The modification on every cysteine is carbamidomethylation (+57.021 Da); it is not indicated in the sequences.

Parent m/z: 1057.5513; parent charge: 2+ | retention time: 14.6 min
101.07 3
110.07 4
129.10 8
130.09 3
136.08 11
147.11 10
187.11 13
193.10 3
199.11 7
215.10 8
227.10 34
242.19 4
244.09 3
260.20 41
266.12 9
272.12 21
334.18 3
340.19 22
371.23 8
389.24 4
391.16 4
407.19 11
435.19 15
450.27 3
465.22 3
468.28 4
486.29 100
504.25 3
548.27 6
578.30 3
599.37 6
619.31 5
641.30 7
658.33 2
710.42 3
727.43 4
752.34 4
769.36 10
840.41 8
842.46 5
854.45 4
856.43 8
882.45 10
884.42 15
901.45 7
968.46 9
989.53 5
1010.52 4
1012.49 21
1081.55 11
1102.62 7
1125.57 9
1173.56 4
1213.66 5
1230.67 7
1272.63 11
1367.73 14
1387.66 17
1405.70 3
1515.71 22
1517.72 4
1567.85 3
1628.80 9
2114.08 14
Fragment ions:
- y1 +K, 147.11
- y2 +L, 260.20
- y3 +E, 389.24
- y4 +P, 486.29
- y5 +I, 599.37
- y6 +Q, 727.43
- y7 +D, 842.46
- y8 +F, 989.53
- y9 +L, 1102.62
- y10 +Q, 1230.67
- y11 +H, 1367.73
- b2 +DV, 215.10
- b3 +G, 272.12
- b4 +Y, 435.19
- b5 +L, 548.27
- b6 +A, 619.31
- b8 +QH, 884.42
- b9 +Q, 1012.49
- b10 +L, 1125.57
- b11 +F, 1272.63
- b12 +D, 1387.66
- b13 +Q, 1515.71
- b14 +I, 1628.80
- y1-H2O, 129.10
- y1-NH3, 130.09
- y2-H2O, 242.19
- y3-H2O, 371.23
- y4-H2O, 468.28
- a2, 187.11
- a4, 407.19
- a8, 856.43
- precursor, 2114.08
- int PE-CO, 199.11
- int PE, 227.10
- int DQ, 244.09
- int QH, 266.12
- int GYL, 334.18
- int IPE, 340.19
- int FDQ, 391.16
- int AQHQ, 465.22
- int QLFD, 504.25
- Q immonium, 101.07
- H immonium, 110.07
- Y immonium, 136.08
Putative IDs:
- DVGYLAQHQLFDQIPELK	99%
Calculated mass: 2113.0844 Da
Error: +1.7 ppm
Neutral mass: 2113.088 Da

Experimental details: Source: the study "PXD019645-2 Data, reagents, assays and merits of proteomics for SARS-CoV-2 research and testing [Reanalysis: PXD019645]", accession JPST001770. Digestion was done with trypsin. Source instrument: Orbitrap Fusion Lumos.